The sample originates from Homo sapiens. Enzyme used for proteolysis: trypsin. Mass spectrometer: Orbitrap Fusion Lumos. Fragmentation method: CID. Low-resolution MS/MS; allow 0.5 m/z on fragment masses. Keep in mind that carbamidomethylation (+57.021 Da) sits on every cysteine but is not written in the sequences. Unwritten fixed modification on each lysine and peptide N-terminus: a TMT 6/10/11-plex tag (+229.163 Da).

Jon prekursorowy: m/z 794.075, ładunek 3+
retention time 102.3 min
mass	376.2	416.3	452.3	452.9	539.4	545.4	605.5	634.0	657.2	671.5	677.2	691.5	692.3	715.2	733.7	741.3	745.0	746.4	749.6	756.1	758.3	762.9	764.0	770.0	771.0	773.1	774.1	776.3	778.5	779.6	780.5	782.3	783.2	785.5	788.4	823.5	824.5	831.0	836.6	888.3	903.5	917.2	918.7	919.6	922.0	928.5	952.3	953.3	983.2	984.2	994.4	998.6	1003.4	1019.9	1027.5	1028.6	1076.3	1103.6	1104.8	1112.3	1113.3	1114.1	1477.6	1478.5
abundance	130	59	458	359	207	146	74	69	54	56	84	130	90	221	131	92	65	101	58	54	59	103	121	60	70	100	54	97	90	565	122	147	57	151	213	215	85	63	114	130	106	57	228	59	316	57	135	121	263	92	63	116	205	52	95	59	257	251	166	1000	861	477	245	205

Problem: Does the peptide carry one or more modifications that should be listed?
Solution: None to report.

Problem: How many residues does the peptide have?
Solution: 13 amino acid residues.

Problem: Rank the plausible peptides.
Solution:
1. WEYDESYCDAVKK 99%

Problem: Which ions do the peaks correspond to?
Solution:
376.2	y1
733.7	y2
903.5	y4
452.3	y4++
671.5	y7++
715.2	y8++
779.6	y9++
918.7	y11++
983.2	y12++
416.3	b1
545.4	b2
823.5	b4
952.3	b5
1477.6	b9
1003.4	b12++
788.4	parent-H2O+++
1478.5	b9 isotope

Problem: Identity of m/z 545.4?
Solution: The ion b2 accounts for m/z 545.4: the first 2 residues (WE), charge 1+.